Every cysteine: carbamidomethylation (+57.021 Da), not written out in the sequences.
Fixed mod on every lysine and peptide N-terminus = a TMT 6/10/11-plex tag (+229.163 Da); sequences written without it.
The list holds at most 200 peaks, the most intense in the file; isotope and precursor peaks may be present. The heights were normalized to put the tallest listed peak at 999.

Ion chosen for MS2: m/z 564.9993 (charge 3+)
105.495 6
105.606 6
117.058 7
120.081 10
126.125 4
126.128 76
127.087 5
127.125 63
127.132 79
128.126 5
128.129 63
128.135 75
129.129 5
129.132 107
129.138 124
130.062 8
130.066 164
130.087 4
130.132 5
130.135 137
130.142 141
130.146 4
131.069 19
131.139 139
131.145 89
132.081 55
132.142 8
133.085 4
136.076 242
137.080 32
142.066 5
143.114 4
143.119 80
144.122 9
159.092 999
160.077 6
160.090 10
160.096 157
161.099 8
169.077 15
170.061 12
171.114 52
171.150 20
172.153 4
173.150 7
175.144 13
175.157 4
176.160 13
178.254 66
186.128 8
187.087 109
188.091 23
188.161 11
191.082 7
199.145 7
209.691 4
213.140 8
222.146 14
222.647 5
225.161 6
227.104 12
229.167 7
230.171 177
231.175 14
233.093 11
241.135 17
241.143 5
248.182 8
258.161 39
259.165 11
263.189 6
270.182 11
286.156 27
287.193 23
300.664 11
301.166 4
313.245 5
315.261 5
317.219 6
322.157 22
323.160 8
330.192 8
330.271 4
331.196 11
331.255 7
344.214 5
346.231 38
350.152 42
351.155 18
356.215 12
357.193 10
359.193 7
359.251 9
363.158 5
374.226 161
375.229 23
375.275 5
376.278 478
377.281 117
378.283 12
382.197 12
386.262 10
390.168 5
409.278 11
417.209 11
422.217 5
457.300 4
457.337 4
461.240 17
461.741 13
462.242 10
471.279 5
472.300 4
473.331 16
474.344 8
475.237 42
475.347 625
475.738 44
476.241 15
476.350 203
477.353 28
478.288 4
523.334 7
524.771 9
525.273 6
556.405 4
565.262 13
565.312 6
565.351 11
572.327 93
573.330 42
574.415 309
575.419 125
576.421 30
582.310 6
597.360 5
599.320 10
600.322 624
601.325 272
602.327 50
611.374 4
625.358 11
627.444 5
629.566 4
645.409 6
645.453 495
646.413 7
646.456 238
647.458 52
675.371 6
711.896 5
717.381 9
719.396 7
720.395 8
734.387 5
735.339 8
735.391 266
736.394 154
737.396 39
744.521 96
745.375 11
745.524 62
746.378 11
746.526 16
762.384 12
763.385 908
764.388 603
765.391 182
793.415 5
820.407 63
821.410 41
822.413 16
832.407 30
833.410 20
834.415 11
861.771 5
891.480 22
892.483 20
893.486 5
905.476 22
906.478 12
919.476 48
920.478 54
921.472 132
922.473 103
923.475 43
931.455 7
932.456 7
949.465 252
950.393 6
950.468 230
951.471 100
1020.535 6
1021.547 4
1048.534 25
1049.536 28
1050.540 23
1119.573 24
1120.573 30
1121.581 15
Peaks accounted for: y1 +K (376.28) | y2 +V (475.35) | y3 +V (574.42) | y4 +A (645.45) | y5 +V (744.52) | b1 +G (287.19) | b2 +S (374.23) | b3 +P (471.28) | b4 +E (600.32) | b5 +Y (763.39) | b6 +W (949.47) | b7 +V (1048.53) | b8 +A (1119.57) | y1-NH3 (359.25) | y2-H2O (457.34) | y3-H2O (556.41) | y4-H2O (627.44) | b2-H2O (356.22) | b4-H2O (582.31) | b5-H2O (745.38) | b6-H2O (931.46) | a2 (346.23) | a4 (572.33) | a5 (735.39) | a6 (921.47) | a7 (1020.54) | int. VA-CO (143.12) | int. VA (171.11) | int. VV-CO (171.15) | int. VV (199.15) | int. PE (227.10) | int. WV-CO (258.16) | int. VAV (270.18) | int. WV (286.16) | int. YW-CO (322.16) | int. YW (350.15) | int. WVA (357.19) | int. PEY (390.17) | imm(Y) (136.08) | imm(W) (159.09) | whole tag (230.17) | reporter ion (126.13) | reporter ion (126.13) | reporter ion (127.13) | reporter ion (127.13) | reporter ion (128.13) | reporter ion (128.13) | reporter ion (128.14) | reporter ion (129.13) | reporter ion (129.13) | reporter ion (129.14) | reporter ion (130.13) | reporter ion (130.14) | reporter ion (130.14) | reporter ion (130.15) | reporter ion (131.14) | reporter ion (131.15) | reporter ion iso1 (132.14) | imm(Y) iso1 (137.08) | int. VA-CO iso1 (144.12) | imm(W) iso1 (160.10) | imm(W) iso2 (161.10) | int. VV-CO iso1 (172.15) | whole tag iso1 (231.18) | int. WV-CO iso1 (259.17) | int. YW-CO iso1 (323.16) | int. YW iso1 (351.16) | b2 iso1 (375.23) | y1 iso1 (377.28) | y1 iso2 (378.28) | y2 iso1 (476.35) | y2 iso2 (477.35) | a4 iso1 (573.33) | y3 iso1 (575.42) | y3 iso2 (576.42) | b4 iso1 (601.33) | b4 iso2 (602.33) | y4 iso1 (646.46) | y4 iso2 (647.46) | a5 iso1 (736.39) | a5 iso2 (737.40) | y5 iso1 (745.52) | b5-H2O iso1 (746.38) | y5 iso2 (746.53) | b5 iso1 (764.39) | b5 iso2 (765.39) | a6 iso1 (922.47) | a6 iso2 (923.48) | b6-H2O iso1 (932.46) | b6 iso1 (950.47) | b6 iso2 (951.47) | a7 iso1 (1021.55) | b7 iso1 (1049.54) | b7 iso2 (1050.54) | b8 iso1 (1120.57) | b8 iso2 (1121.58)
Interpretation: GSPEYWVAVVK - confident
Mods: only the fixed ones
Error: +6.4 ppm
Matched intensity: 87%
Cleavages seen: 10 of 10
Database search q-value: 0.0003
Protein match: Large ribosomal subunit protein uL16 (rplP, B8G1X3)
Residues: 88-98
Precursor neutral mass: 1691.976 Da
Order taken from the database: none

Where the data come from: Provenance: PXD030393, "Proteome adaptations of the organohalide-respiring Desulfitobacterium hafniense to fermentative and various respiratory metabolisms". Sample: Desulfitobacterium hafniense DCB-2. Experimental condition: strain: DCB-2; material: cells; extract: OFF-Gel peptide fraction; fraction: 06. Protease: trypsin. The instrument was Orbitrap Fusion Lumos, and the fragmentation method was HCD.